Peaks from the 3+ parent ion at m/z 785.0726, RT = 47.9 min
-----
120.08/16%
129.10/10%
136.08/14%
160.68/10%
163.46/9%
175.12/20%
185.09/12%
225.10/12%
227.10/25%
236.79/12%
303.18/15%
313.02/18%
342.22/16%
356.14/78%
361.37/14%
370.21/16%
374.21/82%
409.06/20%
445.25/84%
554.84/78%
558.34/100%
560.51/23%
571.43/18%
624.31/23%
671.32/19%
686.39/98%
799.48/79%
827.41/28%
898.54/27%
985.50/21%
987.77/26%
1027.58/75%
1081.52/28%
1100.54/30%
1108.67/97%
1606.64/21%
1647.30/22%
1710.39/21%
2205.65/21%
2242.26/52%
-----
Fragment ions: 175.12 is y1 | 227.10 is internal PE | 303.18 is y2 | 356.14 is internal PEE | 370.21 is b4 | 374.21 is y3 | 445.25 is y4 | 558.34 is y5 | 686.39 is y6 | 799.48 is y7 | 898.54 is y8 | 985.50 is b10 | 1027.58 is y9 | 1081.52 is b11-18
Peptide candidates: {"AIGQTELNASNPEEVLQLAAQR selected as M+1": "45%", "AIGQTELNASN[Deamidated]PEEVLQLAAQR": "30%", "AIGQTELN[Deamidated]ASNPEEVLQLAAQR": "15%"}
From protein: Integrator complex subunit 8 (INTS8, Q75QN2)
Taxon: Homo sapiens
Observed mass: 2352.196 Da (M+1 peak)

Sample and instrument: Sample species: Homo sapiens. Proteins were proteolysed with trypsin. Fragmented using HCD.